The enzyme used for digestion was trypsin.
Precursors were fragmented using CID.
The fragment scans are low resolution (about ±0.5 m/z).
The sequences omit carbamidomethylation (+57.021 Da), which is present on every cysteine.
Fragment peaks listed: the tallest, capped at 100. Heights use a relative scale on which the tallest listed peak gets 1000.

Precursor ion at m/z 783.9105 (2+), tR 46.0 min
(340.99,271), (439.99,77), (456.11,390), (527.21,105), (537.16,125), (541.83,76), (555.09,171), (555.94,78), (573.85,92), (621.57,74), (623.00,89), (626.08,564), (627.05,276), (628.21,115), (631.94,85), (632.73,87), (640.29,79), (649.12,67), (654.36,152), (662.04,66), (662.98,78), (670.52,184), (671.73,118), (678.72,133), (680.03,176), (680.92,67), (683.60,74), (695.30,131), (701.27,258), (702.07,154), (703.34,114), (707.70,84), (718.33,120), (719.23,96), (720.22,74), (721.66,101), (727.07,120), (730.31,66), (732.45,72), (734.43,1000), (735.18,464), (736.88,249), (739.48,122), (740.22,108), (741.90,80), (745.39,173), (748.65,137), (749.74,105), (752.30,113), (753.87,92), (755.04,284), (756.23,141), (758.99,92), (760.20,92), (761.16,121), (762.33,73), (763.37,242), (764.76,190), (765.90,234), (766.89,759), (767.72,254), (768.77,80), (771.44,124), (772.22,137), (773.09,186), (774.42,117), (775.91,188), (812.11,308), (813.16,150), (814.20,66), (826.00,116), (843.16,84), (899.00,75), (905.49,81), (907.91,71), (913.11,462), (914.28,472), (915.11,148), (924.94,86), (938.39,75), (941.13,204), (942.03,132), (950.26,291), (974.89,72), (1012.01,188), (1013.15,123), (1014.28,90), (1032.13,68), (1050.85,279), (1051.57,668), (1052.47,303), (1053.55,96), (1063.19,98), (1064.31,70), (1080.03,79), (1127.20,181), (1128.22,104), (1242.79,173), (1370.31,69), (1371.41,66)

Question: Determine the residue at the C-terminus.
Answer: Arginine (R).

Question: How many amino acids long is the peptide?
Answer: Its length is 15 residues.

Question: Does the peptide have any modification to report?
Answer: No, nothing to report.

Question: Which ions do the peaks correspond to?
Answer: 734.43 (y14²⁺); 626.08 (y5); 913.11 (y8); 812.11 (y7 or b9); 755.04 (b8); 627.05 (y5 13C); 941.13 (b10); 1127.20 (y10); 555.09 (b6 or y10-H2O²⁺); 756.23 (b8 13C); 942.03 (b10 13C); 1128.22 (y10 13C); 439.99 (b5); 621.57 (y11²⁺); 1370.31 (y13); 1371.41 (y13 13C)

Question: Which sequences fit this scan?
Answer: VPGADDVTGEPLIQR [fairly high, 90%]; alternatively APGVDDVTGEPLIQR [very low, 5%]
The evidence is split between these peptides.

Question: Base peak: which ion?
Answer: m/z: 734.43 | Ion: y14²⁺ | Description: the last 14 residues (PGADDVTGEPLIQR), charge 2+

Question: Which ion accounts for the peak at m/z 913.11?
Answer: m/z 913.11 corresponds to y8, i.e. the last 8 residues (TGEPLIQR), charge 1+.